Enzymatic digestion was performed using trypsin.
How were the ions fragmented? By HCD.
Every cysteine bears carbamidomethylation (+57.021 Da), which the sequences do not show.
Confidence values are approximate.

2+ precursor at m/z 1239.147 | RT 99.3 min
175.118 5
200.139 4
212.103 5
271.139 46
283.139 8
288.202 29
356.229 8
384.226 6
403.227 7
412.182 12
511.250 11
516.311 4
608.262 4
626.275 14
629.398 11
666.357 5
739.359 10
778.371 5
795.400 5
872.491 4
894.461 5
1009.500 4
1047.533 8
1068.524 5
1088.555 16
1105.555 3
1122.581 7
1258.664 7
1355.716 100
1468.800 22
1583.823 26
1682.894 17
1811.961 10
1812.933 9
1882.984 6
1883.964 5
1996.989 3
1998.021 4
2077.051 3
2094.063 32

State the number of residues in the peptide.
The peptide is 23 residues long.

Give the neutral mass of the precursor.
2476.279 Da. Working: subtract the proton mass 1.00728 from the m/z, then multiply by 2.

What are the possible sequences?
GVNLPNAEVDLPGLSEQDLLDLR (99%)

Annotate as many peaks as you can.
175.12 = y1 | 212.10 = internal PN | 271.14 = b3 | 283.14 = internal PNA | 288.20 = y2 | 356.23 = a4 | 384.23 = b4 | 403.23 = y3 | 412.18 = internal PNAE | 511.25 = internal PNAEV | 516.31 = y4 | 626.28 = internal PNAEVD | 629.40 = y5 | 666.36 = b7 | 778.37 = b8-NH3 | 795.40 = b8 | 872.49 = y7 | 894.46 = b9 | 1009.50 = b10 | 1047.53 = y19++ | 1088.56 = y9 | 1105.56 = b11-NH3 | 1122.58 = b11 | 1258.66 = y11 | 1355.72 = y12 | 1468.80 = y13 | 1583.82 = y14 | 1682.89 = y15 | 1811.96 = y16 | 1882.98 = y17 | 1996.99 = y18 | 2077.05 = y19-NH3 | 2094.06 = y19

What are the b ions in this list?
b3, b4, b7, b8, b9, b10 and b11.